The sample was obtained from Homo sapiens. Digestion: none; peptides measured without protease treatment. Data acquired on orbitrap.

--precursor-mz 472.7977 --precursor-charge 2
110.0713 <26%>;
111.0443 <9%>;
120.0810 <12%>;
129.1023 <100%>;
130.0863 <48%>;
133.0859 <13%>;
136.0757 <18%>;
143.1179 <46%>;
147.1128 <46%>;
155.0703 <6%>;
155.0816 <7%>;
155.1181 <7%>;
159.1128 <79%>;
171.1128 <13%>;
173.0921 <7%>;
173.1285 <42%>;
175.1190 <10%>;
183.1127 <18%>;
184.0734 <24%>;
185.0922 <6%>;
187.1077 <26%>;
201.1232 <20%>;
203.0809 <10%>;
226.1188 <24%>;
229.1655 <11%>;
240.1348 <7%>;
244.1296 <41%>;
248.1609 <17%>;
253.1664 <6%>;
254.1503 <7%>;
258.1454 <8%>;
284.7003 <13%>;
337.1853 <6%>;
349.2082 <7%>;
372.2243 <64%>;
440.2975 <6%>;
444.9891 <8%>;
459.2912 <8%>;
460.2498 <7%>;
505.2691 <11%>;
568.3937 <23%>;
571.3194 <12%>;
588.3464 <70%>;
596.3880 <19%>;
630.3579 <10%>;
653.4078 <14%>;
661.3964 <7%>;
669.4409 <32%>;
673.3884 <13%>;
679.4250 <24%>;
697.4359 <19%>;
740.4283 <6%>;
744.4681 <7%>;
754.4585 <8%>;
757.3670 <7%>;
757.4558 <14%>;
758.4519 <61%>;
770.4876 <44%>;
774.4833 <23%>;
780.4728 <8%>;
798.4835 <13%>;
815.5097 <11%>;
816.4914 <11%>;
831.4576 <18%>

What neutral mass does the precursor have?
Multiplying (m/z − 1.00728) by 2 gives a neutral mass of 943.581 Da.

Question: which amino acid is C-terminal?
K = lysine.

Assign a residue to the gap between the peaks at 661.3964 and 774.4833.
The gap equals 113.0869 and corresponds to leucine or isoleucine (L/I), which has a residue mass of 113.0841.

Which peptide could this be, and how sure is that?
AVIRGVTTK (0.98)

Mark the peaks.
ion	m/z
y1	147.1128
y2	248.1609
y3	349.2082
y6	661.3964
y7	774.4833
b2	171.1128
b4	440.2975
b6	596.3880
b7	697.4359
b8	798.4835
y1-H2O	129.1023
y1-NH3	130.0863
y7-NH3	757.4558
b7-H2O	679.4250
b8-H2O	780.4728
a2	143.1179
a6	568.3937
a7	669.4409
a8	770.4876
GVT-H2O internal	240.1348
GVT internal	258.1454

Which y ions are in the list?
y1, y2, y3, y6 and y7.

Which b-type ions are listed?
b2, b4, b6, b7 and b8.